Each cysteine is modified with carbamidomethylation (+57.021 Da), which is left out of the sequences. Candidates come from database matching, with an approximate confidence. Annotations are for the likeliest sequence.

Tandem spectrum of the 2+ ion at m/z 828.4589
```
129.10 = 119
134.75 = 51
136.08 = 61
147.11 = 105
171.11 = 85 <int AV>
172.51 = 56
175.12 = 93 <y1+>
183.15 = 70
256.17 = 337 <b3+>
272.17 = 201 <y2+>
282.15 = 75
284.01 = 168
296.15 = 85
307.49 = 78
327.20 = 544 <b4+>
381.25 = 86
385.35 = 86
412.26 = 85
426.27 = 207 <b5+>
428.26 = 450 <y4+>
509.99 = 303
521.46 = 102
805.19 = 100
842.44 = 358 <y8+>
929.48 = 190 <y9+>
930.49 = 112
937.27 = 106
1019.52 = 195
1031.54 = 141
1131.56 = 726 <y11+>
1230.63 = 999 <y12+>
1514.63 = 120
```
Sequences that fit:
- AALAVVTTSGLEDGVPR (prob. 99%)
Error: +8.6 ppm; Protein: Intraflagellar transport protein 57 homolog (IFT57, Q9NWB7); Protein positions: 3-19; Species: Homo sapiens; Precursor neutral mass: 1654.903 Da

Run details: The sample analysed here came from Homo sapiens. The peptide ions were fragmented by HCD.